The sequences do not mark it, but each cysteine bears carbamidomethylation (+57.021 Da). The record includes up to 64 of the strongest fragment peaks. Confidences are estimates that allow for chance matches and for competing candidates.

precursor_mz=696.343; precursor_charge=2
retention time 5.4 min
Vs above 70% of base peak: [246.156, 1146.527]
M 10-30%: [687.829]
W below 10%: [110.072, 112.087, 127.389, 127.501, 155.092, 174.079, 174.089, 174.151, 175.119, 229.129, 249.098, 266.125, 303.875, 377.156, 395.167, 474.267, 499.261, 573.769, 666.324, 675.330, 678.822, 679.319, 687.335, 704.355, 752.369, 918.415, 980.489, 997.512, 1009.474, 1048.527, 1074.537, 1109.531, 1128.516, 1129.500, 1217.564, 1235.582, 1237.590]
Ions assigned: y1 +R 175.119, y2 +A 246.156, y4 +ID 474.267, y6 +TE 704.355, y8 +HR 997.512, y8(2+) 499.261, b2 +HQ 266.125, b3 +E 395.167, b7 918.415, b9 +ID 1146.527, b9(2+) 573.769, b10 +A 1217.564, y2-NH3 229.129, y8-NH3 980.489, y9-NH3 1109.531, y10-NH3 1237.590, b2-NH3 249.098, b3-H2O 377.156, b9-H2O 1128.516, b9-NH3 1129.500, p-H2O(2+) 687.335, p-NH3(2+) 687.829, imm(H) 110.072, imm(R-NH3) 112.087
Peptide call: HQEHRTEIDAR
Confidence: confident
Modified residues: none
Elemental formula: C56H90N22O20
Theoretical neutral mass: 1390.6702 Da
Explained intensity: 88%
Backbone bonds with an ion: 6 of 10
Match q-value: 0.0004
Source protein: Spectrin alpha chain, non-erythrocytic 1 (SPTAN1, Q13813)
Protein's organism: Homo sapiens
Precursor neutral mass: 1390.671 Da
Order not fixed by the main ion series: H1-Q2, H4-R5, T6-E7, I8-D9

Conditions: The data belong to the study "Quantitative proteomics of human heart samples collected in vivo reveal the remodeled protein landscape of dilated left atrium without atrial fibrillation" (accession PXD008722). Sample source (organism): Homo sapiens. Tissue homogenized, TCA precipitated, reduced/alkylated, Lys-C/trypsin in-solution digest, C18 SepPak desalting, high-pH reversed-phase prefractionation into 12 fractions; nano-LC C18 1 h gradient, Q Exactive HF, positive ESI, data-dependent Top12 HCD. The sample: material: right atrium biopsy; clinical group: mitral valve regurgitation; fraction: 6. The peptides result from digestion with trypsin. Fragmentation | HCD.